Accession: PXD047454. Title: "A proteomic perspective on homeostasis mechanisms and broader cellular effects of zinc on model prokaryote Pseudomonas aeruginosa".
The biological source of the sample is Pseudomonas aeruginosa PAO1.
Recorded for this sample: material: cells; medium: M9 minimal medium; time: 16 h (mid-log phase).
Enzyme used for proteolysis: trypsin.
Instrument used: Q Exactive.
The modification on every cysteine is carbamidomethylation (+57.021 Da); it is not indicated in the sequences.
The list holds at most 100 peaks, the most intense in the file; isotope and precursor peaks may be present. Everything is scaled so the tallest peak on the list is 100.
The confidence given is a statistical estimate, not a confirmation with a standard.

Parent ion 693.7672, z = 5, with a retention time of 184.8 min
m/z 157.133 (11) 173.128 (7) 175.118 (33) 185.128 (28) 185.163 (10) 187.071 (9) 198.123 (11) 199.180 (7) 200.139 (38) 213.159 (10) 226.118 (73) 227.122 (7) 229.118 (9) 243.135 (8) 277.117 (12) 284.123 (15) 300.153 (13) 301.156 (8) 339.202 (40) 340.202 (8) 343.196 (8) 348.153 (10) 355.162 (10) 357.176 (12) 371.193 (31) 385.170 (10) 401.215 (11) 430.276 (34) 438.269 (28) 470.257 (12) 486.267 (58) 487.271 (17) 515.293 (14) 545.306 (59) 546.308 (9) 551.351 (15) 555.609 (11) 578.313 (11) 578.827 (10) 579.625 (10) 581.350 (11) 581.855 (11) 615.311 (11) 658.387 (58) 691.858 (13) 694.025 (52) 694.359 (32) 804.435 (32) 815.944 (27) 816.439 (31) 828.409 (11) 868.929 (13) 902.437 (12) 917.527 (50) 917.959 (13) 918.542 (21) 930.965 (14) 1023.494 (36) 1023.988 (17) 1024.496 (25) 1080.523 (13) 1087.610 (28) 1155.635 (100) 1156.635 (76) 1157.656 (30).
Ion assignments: y1 +R (175.118), y4 +AAL (430.276), y5 +D (545.306), y6 +L (658.387), y11 (1155.635), y11^2 (578.313), y15^2 (815.944), b2 +PQ (226.118), b3 +I (339.202), b4 +V (438.269), b5 +I (551.351), b15^3 (555.609), b17^2 +AV (917.959), a2 (198.123), AL-CO internal (157.133), AL internal (185.128), IV-CO internal (185.163), AD internal (187.071), AK internal (200.139), IV internal (213.159), LD internal (229.118), FE internal (277.117), PEG internal (284.123), LDA internal (300.153), FEA internal (348.153), PEGA internal (355.162), EGAV internal (357.176), LDAA internal (371.193), PGET internal (385.170), b2 M+1 (227.122), b3 M+1 (340.202), y5 M+1 (546.308), y15^2 M+1 (816.439), y11 M+1 (1156.635)
Shortlist:
1) PQIVILPHADHCPEGAVFEAKPGETILDAALR (90%)
Modifications: only the fixed ones
Formula: C155H246N42O46S
Mass error: +2.1 ppm
Intensity explained: 59%
Cleavages seen: 11 of 31
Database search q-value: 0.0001
Protein's organism: Pseudomonas aeruginosa
Neutral mass: 3463.800 Da
Residues the ladder does not order: P1-Q2, L6-G15, A16-V17, F18-K21, P22-I26, A29-L31